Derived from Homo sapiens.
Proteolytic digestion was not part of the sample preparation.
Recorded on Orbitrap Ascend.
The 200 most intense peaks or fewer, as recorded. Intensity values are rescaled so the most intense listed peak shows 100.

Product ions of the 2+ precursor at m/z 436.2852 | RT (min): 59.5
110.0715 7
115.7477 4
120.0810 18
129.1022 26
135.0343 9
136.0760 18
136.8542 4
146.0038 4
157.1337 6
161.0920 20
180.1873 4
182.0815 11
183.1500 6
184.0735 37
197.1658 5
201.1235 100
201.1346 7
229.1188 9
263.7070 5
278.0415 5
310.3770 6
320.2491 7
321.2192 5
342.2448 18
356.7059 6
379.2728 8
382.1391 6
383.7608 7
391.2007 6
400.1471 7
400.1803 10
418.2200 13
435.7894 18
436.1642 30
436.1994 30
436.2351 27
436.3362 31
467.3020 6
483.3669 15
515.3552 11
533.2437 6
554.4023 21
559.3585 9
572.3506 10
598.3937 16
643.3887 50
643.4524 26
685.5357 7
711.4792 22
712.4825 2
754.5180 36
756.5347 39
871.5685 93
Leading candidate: DLKKLIAA (99%)
PTMs: none
Precursor error: +2.3 ppm
Bond coverage: 5 of 7
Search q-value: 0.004
From protein: Ubiquitin-like protein 5 (UBL5, Q9BZL1)
Species: Homo sapiens
Neutral mass: 870.556 Da
Order not shown by the fragments: K4-L5
Interpreted peaks: 201.1235 a2 | 871.5685 precursor | 756.5347 y7 | 643.4524 y6 | 711.4792 b6 | 161.0920 y2 | 598.3937 b5 | 483.3669 int(LKKL) | 515.3552 y5 | 229.1188 b2 | 467.3020 b4-H2O | 712.4825 b6 13C